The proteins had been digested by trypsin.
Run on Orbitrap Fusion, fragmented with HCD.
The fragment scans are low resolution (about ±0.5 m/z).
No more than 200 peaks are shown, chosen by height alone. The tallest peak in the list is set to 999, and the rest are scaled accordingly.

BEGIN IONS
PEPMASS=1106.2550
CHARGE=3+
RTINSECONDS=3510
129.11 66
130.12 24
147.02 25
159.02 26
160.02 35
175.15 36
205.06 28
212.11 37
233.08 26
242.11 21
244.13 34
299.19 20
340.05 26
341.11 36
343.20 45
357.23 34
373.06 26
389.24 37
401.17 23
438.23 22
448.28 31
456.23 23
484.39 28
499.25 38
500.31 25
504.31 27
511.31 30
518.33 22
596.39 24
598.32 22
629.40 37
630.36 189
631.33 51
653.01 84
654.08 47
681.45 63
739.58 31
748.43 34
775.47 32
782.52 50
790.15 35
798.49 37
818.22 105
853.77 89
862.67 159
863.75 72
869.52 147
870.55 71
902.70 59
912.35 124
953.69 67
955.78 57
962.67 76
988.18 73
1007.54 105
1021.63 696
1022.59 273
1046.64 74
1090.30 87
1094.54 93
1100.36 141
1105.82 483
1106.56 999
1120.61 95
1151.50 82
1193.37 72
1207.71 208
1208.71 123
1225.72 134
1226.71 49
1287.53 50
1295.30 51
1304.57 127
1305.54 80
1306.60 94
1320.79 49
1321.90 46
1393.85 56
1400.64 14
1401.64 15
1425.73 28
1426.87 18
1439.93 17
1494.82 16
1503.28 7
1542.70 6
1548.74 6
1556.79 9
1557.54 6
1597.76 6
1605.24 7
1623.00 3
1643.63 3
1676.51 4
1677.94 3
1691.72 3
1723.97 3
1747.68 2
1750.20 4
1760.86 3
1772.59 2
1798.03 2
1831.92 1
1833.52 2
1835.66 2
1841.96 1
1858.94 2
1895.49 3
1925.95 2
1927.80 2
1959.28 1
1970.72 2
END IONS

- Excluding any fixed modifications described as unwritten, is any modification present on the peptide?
  Modifications to report: none.

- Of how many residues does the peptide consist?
  It contains 36 residues.

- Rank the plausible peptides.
  RESASVPAAPTSAPATSAAVTSVSVPATAPVAAPAR
Confidence in the match: 98%

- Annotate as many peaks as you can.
  175.15 y1 | 343.20 y3 | 681.45 y7 | 1021.63 y11 | 511.31 y11++ | 1120.61 y12 | 1207.71 y13 | 1306.60 y14 | 1393.85 y15 | 630.36 b6 | 798.49 b8 | 869.52 b9 | 1225.72 b13 | 1723.97 b19 | 862.67 b19++ | 653.01 b14-H2O++ | 818.22 b18-H2O++ | 1090.30 b24-H2O++ | 129.11 a1 | 912.35 y20++ or b20++ | 1100.36 parent-H2O+++ | 631.33 b6 iso1 | 870.55 b9 iso1 | 1022.59 y11 iso1 | 1208.71 y13 iso1 | 1226.71 b13 iso1

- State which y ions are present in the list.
  y1, y3, y7, y11, y12, y13, y14 and y15.

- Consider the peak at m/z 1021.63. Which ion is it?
  Identity of m/z 1021.63: y11 - the last 11 residues (PATAPVAAPAR), charge 1+.

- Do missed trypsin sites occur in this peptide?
  Yes, 1; the enzyme did not cut after R1.